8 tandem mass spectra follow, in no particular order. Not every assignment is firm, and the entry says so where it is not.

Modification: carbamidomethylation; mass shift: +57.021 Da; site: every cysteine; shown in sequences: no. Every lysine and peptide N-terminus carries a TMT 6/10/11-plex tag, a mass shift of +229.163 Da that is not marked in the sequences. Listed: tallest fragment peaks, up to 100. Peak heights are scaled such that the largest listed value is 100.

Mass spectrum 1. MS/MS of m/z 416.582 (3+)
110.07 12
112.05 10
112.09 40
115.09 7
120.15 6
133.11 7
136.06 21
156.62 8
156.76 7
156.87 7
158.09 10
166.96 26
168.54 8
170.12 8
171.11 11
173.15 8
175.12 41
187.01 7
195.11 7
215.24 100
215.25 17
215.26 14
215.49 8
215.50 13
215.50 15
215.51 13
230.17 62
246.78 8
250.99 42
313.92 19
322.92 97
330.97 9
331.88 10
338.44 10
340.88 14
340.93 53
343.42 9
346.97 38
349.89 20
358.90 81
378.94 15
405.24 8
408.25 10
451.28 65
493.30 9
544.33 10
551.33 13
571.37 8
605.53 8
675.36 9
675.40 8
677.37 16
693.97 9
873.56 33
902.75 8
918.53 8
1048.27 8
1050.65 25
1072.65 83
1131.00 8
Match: no reliable match
Observed mass: 1246.724 Da

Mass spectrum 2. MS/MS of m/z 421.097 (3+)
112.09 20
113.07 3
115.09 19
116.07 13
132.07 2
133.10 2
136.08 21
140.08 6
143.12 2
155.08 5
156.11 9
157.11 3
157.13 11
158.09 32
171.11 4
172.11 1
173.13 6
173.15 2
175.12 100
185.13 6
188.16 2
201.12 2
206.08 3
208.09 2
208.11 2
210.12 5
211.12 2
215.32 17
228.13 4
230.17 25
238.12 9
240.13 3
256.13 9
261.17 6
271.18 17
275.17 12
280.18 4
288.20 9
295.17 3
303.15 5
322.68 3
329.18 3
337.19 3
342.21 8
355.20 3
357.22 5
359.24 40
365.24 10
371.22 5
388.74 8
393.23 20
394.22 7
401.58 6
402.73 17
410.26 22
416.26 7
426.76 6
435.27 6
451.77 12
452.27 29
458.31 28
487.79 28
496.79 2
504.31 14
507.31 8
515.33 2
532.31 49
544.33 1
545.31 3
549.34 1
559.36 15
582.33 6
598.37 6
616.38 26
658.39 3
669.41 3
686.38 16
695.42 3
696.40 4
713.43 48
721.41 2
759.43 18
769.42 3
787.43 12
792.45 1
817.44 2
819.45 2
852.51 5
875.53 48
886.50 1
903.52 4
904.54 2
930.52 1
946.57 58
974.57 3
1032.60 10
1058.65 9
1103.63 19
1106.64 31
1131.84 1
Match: no confident match
Observed mass: 1260.269 Da

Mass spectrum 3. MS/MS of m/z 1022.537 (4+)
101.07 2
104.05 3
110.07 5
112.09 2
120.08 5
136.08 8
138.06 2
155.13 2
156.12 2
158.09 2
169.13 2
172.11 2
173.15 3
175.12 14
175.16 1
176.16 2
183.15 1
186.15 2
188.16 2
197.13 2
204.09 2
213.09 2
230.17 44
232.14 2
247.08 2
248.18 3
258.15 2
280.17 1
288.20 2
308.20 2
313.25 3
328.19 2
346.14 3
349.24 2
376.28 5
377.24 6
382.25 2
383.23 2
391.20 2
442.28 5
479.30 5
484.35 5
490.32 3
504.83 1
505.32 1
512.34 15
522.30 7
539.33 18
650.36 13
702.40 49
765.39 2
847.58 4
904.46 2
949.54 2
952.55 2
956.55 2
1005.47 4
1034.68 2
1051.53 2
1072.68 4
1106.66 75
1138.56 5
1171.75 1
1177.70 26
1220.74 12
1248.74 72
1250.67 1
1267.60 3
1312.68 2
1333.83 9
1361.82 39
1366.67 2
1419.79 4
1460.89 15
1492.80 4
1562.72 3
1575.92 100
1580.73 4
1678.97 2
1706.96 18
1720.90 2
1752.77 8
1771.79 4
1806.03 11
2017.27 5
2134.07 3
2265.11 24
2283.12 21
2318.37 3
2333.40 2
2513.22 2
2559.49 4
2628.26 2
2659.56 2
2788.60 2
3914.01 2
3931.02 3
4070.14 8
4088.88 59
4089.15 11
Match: FLKSGDAAIVDMVPGKPM(ox)CVESFSDYPPLGR - 0.98
Cleavages seen: 21 of 30; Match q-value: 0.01; Observed mass: 4086.119 Da
Interpreted peaks:
- 104.05: imm. M
- 112.09: imm. R-NH3
- 120.08: imm. F
- 136.08: imm. Y
- 158.09: y1-NH3
- 169.13: int VP-CO
- 175.12: y1
- 197.13: int VP
- 230.17: tag ion
- 232.14: y2
- 247.08: int DM
- 308.20: int PPL
- 328.19: int IVD
- 346.14: int VDM
- 349.24: a1
- 377.24: b1
- 442.28: y4
- 490.32: b2
- 512.34: int PGK
- 522.30: y5-NH3
- 539.33: y5
- 702.40: y6
- 847.58: b3
- 904.46: y8
- 1051.53: y9
- 1106.66: b6
- 1138.56: y10
- 1177.70: b7
- 1220.74: a8
- 1248.74: b8
- 1267.60: y11
- 1333.83: a9
- 1361.82: b9
- 1366.67: y12
- 1460.89: b10
- 1575.92: b11
- 1678.97: a12
- 1706.96: b12
- 1752.77: y15-H2O
- 1806.03: b13
- 2265.11: y18-NH3

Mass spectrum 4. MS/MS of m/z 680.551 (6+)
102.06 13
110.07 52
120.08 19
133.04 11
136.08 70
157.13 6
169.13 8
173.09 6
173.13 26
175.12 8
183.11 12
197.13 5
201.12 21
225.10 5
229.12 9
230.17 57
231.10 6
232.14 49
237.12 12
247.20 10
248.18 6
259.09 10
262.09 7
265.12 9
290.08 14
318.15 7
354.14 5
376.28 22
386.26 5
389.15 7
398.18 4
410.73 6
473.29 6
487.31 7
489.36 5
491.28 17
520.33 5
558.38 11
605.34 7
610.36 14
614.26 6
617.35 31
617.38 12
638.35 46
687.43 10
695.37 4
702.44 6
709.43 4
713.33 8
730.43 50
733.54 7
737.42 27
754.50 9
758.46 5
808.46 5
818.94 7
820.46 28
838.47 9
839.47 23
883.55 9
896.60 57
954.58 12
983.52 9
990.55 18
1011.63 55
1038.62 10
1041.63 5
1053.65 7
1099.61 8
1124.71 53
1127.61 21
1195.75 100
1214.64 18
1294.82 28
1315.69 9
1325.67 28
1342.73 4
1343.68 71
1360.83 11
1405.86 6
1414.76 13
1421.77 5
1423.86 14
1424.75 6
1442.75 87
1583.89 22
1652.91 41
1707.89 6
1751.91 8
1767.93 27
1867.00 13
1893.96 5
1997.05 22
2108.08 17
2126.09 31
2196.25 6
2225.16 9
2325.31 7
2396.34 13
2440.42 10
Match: TAASGIPYHSEVPVSLKEAVCEVALDYKK - 0.99
Cleavages seen: 21 of 28; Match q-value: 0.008; Observed mass: 4077.262 Da
Interpreted peaks:
- 102.06: imm. E
- 110.07: imm. H
- 133.04: imm. C(cam)
- 136.08: imm. Y
- 169.13: int VP-CO
- 173.13: int SL-CO
- 183.11: int SL-H2O
- 197.13: int VP
- 201.12: int SL
- 225.10: int HS
- 229.12: int EV
- 230.17: tag ion
- 262.09: int CE-CO
- 290.08: int CE
- 354.14: int HSE
- 376.28: y1
- 389.15: int VCE
- 398.18: int PYH
- 473.29: b3
- 487.31: int KE
- 558.38: int SLK
- 614.26: int PYHSE
- 617.35: b5
- 687.43: int SLKE
- 702.44: a6
- 713.33: int PYHSEV
- 730.43: b6
- 733.54: y2
- 754.50: int PVSLK
- 883.55: int PVSLKE
- 896.60: y3
- 990.55: b8
- 1011.63: y4
- 1099.61: a9
- 1124.71: y5
- 1127.61: b9
- 1195.75: y6
- 1214.64: b10
- 1294.82: y7
- 1315.69: a11
- 1325.67: b11-H2O
- 1343.68: b11
- 1414.76: a12
- 1423.86: y8
- 1424.75: b12-H2O
- 1442.75: b12
- 1583.89: y9
- 1707.89: b15-H2O
- 2196.25: b17
- 2325.31: b18
- 2396.34: b19
- 2440.42: y15

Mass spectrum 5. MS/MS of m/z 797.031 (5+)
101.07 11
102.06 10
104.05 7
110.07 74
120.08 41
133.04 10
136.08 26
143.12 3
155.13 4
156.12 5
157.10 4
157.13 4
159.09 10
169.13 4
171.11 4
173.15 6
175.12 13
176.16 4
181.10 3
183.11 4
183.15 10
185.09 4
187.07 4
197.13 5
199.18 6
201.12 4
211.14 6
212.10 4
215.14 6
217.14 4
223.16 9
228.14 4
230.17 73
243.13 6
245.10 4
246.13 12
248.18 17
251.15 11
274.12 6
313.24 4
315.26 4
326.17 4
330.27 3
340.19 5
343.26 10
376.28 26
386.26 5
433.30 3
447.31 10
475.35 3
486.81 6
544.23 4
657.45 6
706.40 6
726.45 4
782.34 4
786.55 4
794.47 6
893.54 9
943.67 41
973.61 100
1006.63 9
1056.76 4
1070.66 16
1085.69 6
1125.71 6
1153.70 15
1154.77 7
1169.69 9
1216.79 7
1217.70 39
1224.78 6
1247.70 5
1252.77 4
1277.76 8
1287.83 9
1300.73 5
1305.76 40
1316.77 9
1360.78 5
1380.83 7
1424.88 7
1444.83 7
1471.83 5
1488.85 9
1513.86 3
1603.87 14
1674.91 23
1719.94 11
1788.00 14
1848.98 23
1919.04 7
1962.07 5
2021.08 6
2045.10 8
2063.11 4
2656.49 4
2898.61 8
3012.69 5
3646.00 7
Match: SFLENQKPTSEEITMIADQLNMEKEVIR - 0.90
Cleavages seen: 13 of 27; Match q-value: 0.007; Observed mass: 3980.119 Da
Interpreted peaks:
- 101.07: imm. Q
- 102.06: imm. E
- 104.05: imm. M
- 120.08: imm. F
- 175.12: y1
- 230.17: tag ion
- 544.23: int PTSEE
- 706.40: b4
- 1247.70: y8
- 1277.76: a7
- 1305.76: b7
- 1360.78: y9
- 1471.83: y10-NH3
- 1488.85: y10
- 1603.87: y11
- 1674.91: y12
- 1719.94: b11
- 1788.00: y13
- 1848.98: b12
- 1919.04: y14
- 1962.07: b13
- 2045.10: b14-H2O
- 2063.11: b14

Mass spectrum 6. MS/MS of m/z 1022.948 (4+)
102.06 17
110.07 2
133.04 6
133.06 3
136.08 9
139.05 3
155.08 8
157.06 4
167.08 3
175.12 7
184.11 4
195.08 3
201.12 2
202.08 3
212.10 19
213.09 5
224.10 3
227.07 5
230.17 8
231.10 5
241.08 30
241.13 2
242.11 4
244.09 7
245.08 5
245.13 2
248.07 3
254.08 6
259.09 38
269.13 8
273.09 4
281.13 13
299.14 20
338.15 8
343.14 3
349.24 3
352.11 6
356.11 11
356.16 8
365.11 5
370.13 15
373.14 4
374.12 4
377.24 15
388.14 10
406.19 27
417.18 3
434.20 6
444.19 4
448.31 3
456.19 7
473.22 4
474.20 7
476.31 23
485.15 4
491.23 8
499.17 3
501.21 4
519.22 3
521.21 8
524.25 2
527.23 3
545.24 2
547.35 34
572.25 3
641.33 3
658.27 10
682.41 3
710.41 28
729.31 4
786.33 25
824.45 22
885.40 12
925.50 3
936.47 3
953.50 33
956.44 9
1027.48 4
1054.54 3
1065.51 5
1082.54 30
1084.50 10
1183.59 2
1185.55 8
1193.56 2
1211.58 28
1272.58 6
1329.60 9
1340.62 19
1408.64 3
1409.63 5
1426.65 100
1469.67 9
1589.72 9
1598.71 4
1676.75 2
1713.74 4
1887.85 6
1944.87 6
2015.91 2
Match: FVAYNEEEEEEDCSLAGPNSYPGSTGAAVGAHDACR - 0.99
Cleavages seen: 31 of 35; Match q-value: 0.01; Observed mass: 4087.763 Da
Interpreted peaks:
- 102.06: imm. E
- 110.07: imm. H
- 133.04: imm. C(cam)
- 136.08: imm. Y
- 155.08: int GP
- 175.12: y1
- 184.11: int PN-CO
- 201.12: int SL
- 202.08: int NS
- 212.10: int PN
- 224.10: int PGS-H2O
- 227.07: int ED-H2O
- 230.17: tag ion
- 231.10: int EE-CO
- 241.08: int EE-H2O
- 242.11: int PGS
- 244.09: int NE
- 245.08: int ED
- 248.07: int CS
- 259.09: int EE
- 269.13: int GPN
- 281.13: int PNS-H2O
- 299.14: int PNS
- 349.24: a1
- 356.11: int EED-H2O
- 356.16: y6-H2O++
- 370.13: int EEE-H2O
- 373.14: int NEE
- 374.12: int EED
- 377.24: b1
- 388.14: int EEE
- 406.19: y3
- 434.20: y8-H2O++
- 448.31: a2
- 476.31: b2
- 521.21: y4
- 547.35: b3
- 658.27: y5
- 682.41: a4
- 710.41: b4
- 729.31: y6
- 786.33: y7
- 824.45: b5
- 885.40: y8
- 925.50: a6
- 936.47: b6-NH3
- 953.50: b6
- 956.44: y9
- 1027.48: y10
- 1054.54: a7
- 1065.51: b7-NH3
- 1082.54: b7
- 1084.50: y11
- 1183.59: a8
- 1185.55: y12
- 1193.56: b8-H2O
- 1211.58: b8
- 1272.58: y13
- 1329.60: y14
- 1340.62: b9
- 1408.64: y15-H2O
- 1409.63: y15-NH3
- 1426.65: y15
- 1469.67: b10
- 1589.72: y16
- 1598.71: b11
- 1676.75: y17
- 1713.74: b12
- 1887.85: y19
- 1944.87: y20
- 2015.91: y21

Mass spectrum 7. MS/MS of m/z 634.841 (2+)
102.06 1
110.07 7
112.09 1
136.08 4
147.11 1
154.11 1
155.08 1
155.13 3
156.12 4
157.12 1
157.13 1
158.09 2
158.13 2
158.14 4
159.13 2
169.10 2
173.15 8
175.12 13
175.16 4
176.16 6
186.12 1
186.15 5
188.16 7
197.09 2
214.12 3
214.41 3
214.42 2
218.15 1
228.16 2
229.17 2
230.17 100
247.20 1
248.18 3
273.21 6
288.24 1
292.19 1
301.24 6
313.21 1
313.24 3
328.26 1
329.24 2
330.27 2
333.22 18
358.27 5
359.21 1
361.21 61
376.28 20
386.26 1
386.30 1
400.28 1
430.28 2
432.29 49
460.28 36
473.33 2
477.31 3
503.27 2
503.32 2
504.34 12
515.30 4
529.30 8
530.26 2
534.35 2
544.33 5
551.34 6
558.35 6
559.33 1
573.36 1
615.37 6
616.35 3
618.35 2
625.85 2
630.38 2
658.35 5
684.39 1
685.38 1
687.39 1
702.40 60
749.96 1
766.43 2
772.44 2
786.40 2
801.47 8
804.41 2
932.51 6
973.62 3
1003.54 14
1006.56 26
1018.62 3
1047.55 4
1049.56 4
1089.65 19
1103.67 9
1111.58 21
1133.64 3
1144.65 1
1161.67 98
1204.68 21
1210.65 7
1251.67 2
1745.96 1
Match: not identified
Observed mass: 1267.667 Da

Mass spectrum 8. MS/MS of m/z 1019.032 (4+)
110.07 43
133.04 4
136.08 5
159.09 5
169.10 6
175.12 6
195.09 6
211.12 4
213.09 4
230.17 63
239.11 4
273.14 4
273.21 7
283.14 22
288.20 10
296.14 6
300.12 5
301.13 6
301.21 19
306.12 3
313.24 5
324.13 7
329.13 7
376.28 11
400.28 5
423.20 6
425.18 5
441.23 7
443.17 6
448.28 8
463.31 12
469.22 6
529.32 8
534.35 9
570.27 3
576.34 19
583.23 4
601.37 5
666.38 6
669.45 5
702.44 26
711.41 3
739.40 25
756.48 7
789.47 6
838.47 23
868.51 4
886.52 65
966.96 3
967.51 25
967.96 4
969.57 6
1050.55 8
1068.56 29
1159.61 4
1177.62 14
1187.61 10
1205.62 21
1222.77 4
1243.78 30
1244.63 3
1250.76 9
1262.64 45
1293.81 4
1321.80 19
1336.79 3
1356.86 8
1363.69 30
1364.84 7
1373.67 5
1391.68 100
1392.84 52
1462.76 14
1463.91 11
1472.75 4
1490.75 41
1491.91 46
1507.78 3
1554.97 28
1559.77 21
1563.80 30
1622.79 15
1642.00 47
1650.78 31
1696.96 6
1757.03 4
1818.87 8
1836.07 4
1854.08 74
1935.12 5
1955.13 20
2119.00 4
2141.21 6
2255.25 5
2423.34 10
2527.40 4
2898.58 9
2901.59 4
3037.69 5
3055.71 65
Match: AFQYVETHGEVCPANWTPDSPTIKPSPAASK - 0.99
Cleavages seen: 27 of 30; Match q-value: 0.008; Observed mass: 4072.099 Da
Interpreted peaks:
- 110.07: imm. H
- 133.04: imm. C(cam)
- 136.08: imm. Y
- 159.09: imm. W
- 169.10: int PA
- 195.09: int HG
- 211.12: int TH-CO
- 213.09: int PD
- 230.17: tag ion
- 239.11: int TH
- 273.14: int NW-CO
- 273.21: a1
- 283.14: int PAN
- 296.14: int THG
- 300.12: int PDS
- 301.13: int NW
- 301.21: b1
- 306.12: int HGE-H2O
- 324.13: int HGE
- 329.13: int CPA
- 376.28: y1
- 423.20: int HGEV
- 425.18: int ETHG
- 443.17: int CPAN
- 448.28: b2
- 463.31: y2
- 469.22: int PANW
- 534.35: y3
- 570.27: int PANWT
- 576.34: b3
- 669.45: int PTIK
- 702.44: y5
- 711.41: a4
- 739.40: b4
- 789.47: y6
- 838.47: b5
- 868.51: y7-H2O
- 886.52: y7
- 966.96: b15++
- 967.51: b6
- 1050.55: b7-H2O
- 1068.56: b7
- 1177.62: a8
- 1187.61: b8-H2O
- 1205.62: b8
- 1243.78: y8
- 1244.63: b9-H2O
- 1262.64: b9
- 1356.86: y9
- 1363.69: a10
- 1373.67: b10-H2O
- 1391.68: b10
- 1462.76: a11
- 1472.75: b11-H2O
- 1490.75: b11
- 1554.97: y11
- 1622.79: a12
- 1642.00: y12
- 1650.78: b12
- 1757.03: y13
- 1818.87: b14
- 1836.07: y14-H2O
- 1854.08: y14
- 1955.13: y15
- 2119.00: b16
- 2141.21: y16
- 2255.25: y17
- 2423.34: y19

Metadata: Sample: Homo sapiens. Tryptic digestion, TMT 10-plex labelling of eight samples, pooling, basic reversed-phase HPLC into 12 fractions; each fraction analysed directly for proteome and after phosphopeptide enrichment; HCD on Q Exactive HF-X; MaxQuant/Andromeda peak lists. The enzyme used for digestion was trypsin. The instrument was Q Exactive HF-X. Fragments with a clear isotope pattern were recalculated as singly charged ions.